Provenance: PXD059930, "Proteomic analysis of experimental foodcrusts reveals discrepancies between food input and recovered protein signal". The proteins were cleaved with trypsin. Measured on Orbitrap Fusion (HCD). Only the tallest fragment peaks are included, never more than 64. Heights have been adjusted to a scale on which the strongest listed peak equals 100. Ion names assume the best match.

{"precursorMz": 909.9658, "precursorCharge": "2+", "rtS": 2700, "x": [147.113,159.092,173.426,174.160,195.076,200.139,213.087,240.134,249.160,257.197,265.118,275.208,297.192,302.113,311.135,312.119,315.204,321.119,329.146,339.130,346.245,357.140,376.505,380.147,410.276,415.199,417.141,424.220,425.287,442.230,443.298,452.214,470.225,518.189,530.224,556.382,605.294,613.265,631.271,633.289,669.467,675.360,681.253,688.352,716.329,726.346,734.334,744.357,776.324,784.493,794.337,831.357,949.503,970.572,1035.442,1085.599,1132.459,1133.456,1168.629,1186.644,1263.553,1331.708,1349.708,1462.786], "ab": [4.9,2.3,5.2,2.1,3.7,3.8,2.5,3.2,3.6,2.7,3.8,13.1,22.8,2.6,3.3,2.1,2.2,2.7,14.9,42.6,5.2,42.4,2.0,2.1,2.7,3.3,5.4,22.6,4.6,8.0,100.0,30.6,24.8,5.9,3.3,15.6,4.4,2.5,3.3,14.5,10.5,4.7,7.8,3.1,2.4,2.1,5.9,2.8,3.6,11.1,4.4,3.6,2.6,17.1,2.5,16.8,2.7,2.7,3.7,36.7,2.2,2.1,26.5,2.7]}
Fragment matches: y1 (147.113), y2 (275.208), y3 (346.245), y4 (443.298), y5 (556.382), y6 (669.467), y7 (784.493), y8 (970.572), y9 (1085.599), y10 (1186.644), y11 (1349.708), y11++ (675.360), y12 (1462.786), b2 (213.087), b4 (357.140), b5 (470.225), b6 (633.289), b7 (734.334), b9 (1035.442), b11 (1263.553), y2-H2O (257.197), y4-H2O (425.287), y10-H2O (1168.629), y11-H2O (1331.708), b2-H2O (195.076), b4-H2O (339.130), b5-H2O (452.214), b7-H2O (716.329), b8-H2O (831.357), b10-H2O (1132.459), a4 (329.146), a5 (442.230), a6 (605.294), internal AK (200.139), internal YT (265.118), internal PAK (297.192), internal DW (302.113), internal YTD (380.147), internal LPAK (410.276), internal WDL (415.199), internal DWD (417.141), internal TDWD (518.189), internal DWDL (530.224), imm W (159.092), b10-H2O isotope (1133.456)
Call: [Gln->pyro-Glu]-QTGSLYTDWDLLPAKK - secure
Modifications: cyclisation to pyroglutamate on the N-terminus
Calculated mass: 1817.9200 Da
Mass error: -1.6 ppm
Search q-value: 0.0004
From protein: Calreticulin (O81919)
Position in protein: 198-213
Stretches of unproven order: Q1-T2, G3-S4